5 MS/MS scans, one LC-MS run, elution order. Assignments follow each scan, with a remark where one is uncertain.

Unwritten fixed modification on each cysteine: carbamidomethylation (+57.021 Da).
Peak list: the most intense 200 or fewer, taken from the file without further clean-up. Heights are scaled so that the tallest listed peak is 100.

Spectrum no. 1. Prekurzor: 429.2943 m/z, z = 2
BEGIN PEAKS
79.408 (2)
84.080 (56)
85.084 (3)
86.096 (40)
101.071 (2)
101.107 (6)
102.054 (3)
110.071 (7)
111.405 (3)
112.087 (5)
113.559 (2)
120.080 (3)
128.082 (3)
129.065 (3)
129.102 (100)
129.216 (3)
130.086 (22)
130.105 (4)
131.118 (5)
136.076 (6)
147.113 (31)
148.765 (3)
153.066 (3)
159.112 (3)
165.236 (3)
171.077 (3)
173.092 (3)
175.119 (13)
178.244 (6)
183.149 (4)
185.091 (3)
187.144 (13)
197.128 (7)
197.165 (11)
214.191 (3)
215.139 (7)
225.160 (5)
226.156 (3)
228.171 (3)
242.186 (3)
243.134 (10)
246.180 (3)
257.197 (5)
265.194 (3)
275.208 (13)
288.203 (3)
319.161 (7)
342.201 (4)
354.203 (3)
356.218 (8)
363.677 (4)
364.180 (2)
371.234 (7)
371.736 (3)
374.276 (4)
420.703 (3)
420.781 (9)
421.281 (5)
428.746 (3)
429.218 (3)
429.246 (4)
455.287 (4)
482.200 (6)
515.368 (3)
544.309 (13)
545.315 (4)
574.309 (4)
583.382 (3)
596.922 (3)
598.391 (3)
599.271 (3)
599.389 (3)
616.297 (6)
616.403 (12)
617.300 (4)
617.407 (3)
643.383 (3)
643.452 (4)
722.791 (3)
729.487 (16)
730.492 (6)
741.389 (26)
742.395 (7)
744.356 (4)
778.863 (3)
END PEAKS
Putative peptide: KIELVKK, high
Chemical formula: C40H76N10O10
Matched intensity: 57%
Ions assigned:
129.102: y1-H2O
84.080: imm(K-NH3)
86.096: imm(L/I)
147.113: y1
130.086: y1-NH3
729.487: y6
275.208: y2
616.403: y5
420.781: prec-NH3 2+
356.218: internal IEL
730.492: y6 M+1
101.107: a1
257.197: y2-H2O
225.160: b2-NH3
421.281: prec-NH3 2+ M+1
342.201: internal ELV
374.276: y3
130.105: y1-H2O M+1
455.287: internal IELV
598.391: y5-H2O
617.407: y5 M+1
583.382: b5
354.203: b3-NH3
102.054: imm(E)
85.084: imm(K-NH3) M+1
242.186: b2
214.191: a2

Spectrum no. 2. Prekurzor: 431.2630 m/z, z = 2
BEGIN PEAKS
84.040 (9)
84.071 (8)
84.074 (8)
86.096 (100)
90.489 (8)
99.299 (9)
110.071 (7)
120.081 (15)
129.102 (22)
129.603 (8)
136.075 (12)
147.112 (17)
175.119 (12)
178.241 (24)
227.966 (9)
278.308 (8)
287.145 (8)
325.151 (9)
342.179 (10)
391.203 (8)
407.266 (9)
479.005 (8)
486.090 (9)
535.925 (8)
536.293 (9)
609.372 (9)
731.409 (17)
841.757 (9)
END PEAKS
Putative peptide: no reliable match

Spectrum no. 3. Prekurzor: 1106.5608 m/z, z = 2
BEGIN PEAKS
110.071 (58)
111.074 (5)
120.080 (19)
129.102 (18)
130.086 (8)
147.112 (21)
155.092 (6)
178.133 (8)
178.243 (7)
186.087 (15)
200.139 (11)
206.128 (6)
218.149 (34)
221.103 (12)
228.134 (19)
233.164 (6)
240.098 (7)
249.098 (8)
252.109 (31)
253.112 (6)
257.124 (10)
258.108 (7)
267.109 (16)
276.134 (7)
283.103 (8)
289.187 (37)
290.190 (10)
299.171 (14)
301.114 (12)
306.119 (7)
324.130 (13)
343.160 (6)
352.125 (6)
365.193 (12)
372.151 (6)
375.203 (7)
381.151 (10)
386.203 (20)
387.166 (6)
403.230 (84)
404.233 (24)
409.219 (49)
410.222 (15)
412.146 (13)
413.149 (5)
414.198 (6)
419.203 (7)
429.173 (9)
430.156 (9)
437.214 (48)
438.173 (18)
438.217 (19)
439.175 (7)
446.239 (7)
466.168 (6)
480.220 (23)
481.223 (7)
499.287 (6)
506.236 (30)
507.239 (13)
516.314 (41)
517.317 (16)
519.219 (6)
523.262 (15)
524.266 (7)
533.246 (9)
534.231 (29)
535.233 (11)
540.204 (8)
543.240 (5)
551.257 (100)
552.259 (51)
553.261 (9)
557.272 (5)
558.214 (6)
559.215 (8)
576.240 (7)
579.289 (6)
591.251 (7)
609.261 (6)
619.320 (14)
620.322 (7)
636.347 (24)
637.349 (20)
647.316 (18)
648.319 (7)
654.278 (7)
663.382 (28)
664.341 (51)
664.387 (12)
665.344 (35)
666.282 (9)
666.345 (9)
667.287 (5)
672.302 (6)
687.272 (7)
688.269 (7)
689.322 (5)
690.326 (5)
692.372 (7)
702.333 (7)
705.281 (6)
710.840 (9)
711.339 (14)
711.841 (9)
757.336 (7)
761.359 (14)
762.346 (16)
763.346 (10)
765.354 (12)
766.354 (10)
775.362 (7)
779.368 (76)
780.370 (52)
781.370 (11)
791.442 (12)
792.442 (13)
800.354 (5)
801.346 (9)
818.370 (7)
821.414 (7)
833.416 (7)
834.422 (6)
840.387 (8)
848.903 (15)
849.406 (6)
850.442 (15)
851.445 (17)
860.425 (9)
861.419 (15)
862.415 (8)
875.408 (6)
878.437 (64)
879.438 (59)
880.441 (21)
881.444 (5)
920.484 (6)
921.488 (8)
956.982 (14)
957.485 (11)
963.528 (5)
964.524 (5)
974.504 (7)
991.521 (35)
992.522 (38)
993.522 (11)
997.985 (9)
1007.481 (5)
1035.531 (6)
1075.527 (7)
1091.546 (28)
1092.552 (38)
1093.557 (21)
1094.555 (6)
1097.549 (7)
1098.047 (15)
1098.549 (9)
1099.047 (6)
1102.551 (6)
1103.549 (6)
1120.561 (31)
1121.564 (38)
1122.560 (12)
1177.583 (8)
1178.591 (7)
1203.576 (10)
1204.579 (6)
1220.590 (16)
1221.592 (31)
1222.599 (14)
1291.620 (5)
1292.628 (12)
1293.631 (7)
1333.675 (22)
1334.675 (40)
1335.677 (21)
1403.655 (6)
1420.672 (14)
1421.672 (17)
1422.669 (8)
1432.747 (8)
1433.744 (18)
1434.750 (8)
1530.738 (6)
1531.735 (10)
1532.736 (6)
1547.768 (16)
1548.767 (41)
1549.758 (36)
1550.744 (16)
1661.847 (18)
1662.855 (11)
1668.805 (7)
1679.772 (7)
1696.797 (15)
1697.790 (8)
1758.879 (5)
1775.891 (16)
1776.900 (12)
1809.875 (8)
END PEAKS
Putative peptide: LGEHNIDVLEGNEQFINAAK as its M+1 isotope, high
Chemical formula: C96H151N27O33
Matched intensity: 79%
Ions assigned:
551.257: b5
403.230: y4
779.368: b7
878.437: b8
879.438: b8 M+1
110.071: imm(H)
780.370: b7 M+1
552.259: b5 M+1
664.341: b6
409.219: a4
437.214: b4
1548.767: y14 M+1
516.314: y5
1334.675: y12 M+1
1092.552: y10 M+1
992.522: b9 M+1
1121.564: b10 M+1
289.187: y3
1549.758: y14 M+2
665.344: b6 M+1
991.521: b9
218.149: y2
1120.561: b10
252.109: internal HN
1221.592: y11 M+1
534.231: b5-NH3
663.382: y6
1091.546: y10
636.347: a6
404.233: y4 M+1
480.220: internal HNID
1333.675: y12
880.441: b8 M+2
147.112: y1
1093.557: y10 M+2
1335.677: y12 M+2
637.349: a6 M+1
386.203: y4-NH3
120.080: imm(F)
438.217: b4 M+1
228.134: internal NI
438.173: internal GEHN
129.102: y1-H2O
1433.744: y13 M+1
647.316: b6-NH3
851.445: a8 M+1
1421.672: b13 M+1
1547.768: y14
267.109: internal EH
517.317: y5 M+1
762.346: b7-NH3
1220.590: y11
186.087: internal NA
523.262: a5
410.222: a4 M+1
850.442: a8
1098.047: prec-NH3 2+ M+1
299.171: internal INA
1222.599: y11 M+2
761.359: b7-H2O
711.339: b13 2+ M+1
1420.672: b13
792.442: y7 M+1
324.130: internal GEH
301.114: internal EGN
791.442: y7
1122.560: b10 M+2
365.193: internal HNI
1292.628: b12 M+1
664.387: y6 M+1
200.139: y2-H2O
535.233: b5-NH3 M+1
993.522: b9 M+2
781.370: b7 M+2
763.346: b7-NH3 M+1
257.124: internal NAA
381.151: internal EHN
290.190: y3 M+1
711.841: b13 2+ M+2
430.156: internal EGNE
666.345: b6 M+2
429.173: internal GNEQ
860.425: b8-H2O
710.840: b13 2+
1098.549: prec-NH3 2+ M+2
533.246: b5-H2O
553.261: b5 M+2
921.488: y8 M+1
1432.747: y13
1434.750: y13 M+2
130.086: y1-NH3
1422.669: b13 M+2
1177.583: b11
249.098: internal EH-H2O
283.103: internal EGN-H2O
648.319: b6-NH3 M+1
276.134: internal QF
258.108: internal EQ
1178.591: b11 M+1
1097.549: prec-NH3 2+
1293.631: b12 M+2
524.266: a5 M+1
439.175: internal GEHN M+1
306.119: internal GEH-H2O
481.223: internal HNID M+1
446.239: internal FINA
419.203: b4-H2O
375.203: internal FIN
240.098: internal EQ-H2O
519.219: internal NEQF
1099.047: prec-NH3 2+ M+3
1103.549: b10-H2O M+1
1102.551: b10-H2O
253.112: internal HN M+1
920.484: y8
499.287: y5-NH3
1094.555: y10 M+3
372.151: internal NEQ
1403.655: b13-NH3
343.160: internal NID
414.198: internal LEGN
964.524: a9 M+1
111.074: imm(H) M+1
963.528: a9
1291.620: b12
881.444: b8 M+3

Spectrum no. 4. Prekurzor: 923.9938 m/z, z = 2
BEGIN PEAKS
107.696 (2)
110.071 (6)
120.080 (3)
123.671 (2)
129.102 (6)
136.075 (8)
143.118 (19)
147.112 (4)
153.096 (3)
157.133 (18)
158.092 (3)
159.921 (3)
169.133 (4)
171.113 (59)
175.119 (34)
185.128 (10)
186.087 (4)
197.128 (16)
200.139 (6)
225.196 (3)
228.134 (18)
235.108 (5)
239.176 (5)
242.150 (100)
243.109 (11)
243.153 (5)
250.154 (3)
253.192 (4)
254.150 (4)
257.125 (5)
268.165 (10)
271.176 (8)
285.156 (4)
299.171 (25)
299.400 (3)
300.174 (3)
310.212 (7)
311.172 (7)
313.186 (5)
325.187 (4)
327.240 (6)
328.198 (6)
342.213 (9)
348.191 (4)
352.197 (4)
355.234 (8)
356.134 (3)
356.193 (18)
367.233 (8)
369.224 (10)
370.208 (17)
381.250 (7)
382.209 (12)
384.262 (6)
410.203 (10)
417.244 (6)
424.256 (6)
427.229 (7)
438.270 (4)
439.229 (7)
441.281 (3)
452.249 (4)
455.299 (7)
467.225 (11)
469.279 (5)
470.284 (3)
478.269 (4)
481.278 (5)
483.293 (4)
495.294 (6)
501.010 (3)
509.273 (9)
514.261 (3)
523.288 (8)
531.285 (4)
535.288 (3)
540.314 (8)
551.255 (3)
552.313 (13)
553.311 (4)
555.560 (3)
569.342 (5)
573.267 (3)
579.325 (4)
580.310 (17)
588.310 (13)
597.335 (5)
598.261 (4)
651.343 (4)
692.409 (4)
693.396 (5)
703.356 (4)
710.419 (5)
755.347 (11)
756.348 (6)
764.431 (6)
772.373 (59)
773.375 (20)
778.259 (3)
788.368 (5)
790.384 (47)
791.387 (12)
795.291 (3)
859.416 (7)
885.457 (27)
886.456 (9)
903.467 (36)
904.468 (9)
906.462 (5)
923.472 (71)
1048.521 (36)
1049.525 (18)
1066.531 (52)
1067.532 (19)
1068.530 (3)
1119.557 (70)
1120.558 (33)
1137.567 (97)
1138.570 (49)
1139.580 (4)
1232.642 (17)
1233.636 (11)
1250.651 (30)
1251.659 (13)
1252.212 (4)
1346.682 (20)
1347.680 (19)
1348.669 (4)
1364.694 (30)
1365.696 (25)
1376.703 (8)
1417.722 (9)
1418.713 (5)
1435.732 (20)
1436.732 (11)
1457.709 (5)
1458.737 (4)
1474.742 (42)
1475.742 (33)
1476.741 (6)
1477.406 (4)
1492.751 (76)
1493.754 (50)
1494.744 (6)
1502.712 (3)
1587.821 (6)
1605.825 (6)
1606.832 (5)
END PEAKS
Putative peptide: none found

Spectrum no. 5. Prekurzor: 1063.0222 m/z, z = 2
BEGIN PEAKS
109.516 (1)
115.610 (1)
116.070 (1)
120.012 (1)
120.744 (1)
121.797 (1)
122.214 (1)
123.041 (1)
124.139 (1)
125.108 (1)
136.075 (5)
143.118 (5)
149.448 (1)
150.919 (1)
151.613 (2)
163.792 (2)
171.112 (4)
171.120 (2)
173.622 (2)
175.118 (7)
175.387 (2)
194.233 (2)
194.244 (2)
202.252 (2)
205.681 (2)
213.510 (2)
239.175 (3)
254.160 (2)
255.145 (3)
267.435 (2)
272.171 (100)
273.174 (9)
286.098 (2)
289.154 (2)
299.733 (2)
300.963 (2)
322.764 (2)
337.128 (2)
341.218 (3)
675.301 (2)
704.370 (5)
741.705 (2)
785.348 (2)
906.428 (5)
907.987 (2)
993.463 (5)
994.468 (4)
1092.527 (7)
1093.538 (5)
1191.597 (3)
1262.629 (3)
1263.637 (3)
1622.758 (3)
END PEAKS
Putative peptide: DFAVHGGTAINLFHQNMPR, very low
Ions assigned:
272.171: y2
273.174: y2 M+1
175.118: y1
143.118: internal AV-CO
171.112: internal AV
255.145: y2-NH3
341.218: internal INL
785.348: b8
254.160: y2-H2O

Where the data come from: The specimen is from Prevotella intermedia ATCC 25611 = DSM 20706. Recorded for this sample: strain: ATCC 25611; medium: brain-heart infusion and tryptic soy broth with hemin, vitamin K and cysteine; time: 24 h growth. The enzyme used for digestion was trypsin. Data were collected on Orbitrap Fusion Lumos.